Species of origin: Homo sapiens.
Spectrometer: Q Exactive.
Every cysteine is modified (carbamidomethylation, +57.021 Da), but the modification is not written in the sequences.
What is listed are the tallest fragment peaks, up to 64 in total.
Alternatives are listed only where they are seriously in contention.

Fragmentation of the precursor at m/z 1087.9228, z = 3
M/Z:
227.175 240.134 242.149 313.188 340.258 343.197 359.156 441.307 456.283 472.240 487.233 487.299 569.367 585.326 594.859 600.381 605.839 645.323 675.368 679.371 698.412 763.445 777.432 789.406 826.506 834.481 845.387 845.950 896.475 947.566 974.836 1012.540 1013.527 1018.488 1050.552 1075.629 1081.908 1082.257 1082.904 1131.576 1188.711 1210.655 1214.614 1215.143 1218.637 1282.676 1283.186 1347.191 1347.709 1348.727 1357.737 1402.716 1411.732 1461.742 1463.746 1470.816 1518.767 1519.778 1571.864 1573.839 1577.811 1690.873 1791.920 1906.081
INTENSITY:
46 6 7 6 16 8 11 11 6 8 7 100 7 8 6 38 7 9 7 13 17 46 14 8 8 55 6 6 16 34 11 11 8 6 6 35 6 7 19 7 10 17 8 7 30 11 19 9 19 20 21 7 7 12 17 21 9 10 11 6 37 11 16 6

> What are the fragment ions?
487.30 = y4 | 600.38 = y5 | 763.45 = y6 | 834.48 = y7 | 947.57 = y8 | 1075.63 = y9 | 1188.71 = y10 | 594.86 = y10 2+ | 1348.73 = y11 | 1463.75 = y12 | 1577.81 = y13 | 789.41 = y13 2+ | 1690.87 = y14 | 845.95 = y14 2+ | 1791.92 = y15 | 896.48 = y15 2+ | 1218.64 = y21 2+ | 1282.68 = y22 2+ | 1347.19 = y23 2+ | 1461.74 = y25 2+ | 974.84 = y25 3+ | 1012.54 = y26 3+ | 227.18 = b2 | 340.26 = b3 | 441.31 = b4 | 569.37 = b5 | 698.41 = b6 | 826.51 = b7 | 1210.66 = b11 | 605.84 = b11 2+ | 1357.74 = b12 | 679.37 = b12 2+ | 1470.82 = b13 | 1571.86 = b14 | 1402.72 = y24-NH3 2+ | 777.43 = b14-H2O 2+ | 1081.91 = precursor-H2O 3+ | 1082.26 = precursor-NH3 3+ | 242.15 = internal-LQ | 313.19 = internal-KPS | 343.20 = internal-ITQ | 359.16 = internal-TQE | 456.28 = internal-LITQ | 472.24 = internal-ITQE | 645.32 = internal-PSAEFI | 1283.19 = y22 2+ 13C | 1347.71 = y23 2+ 13C

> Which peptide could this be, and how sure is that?
ILITQEKPSAEFITLNDCLQLAYLPSKR, 0.99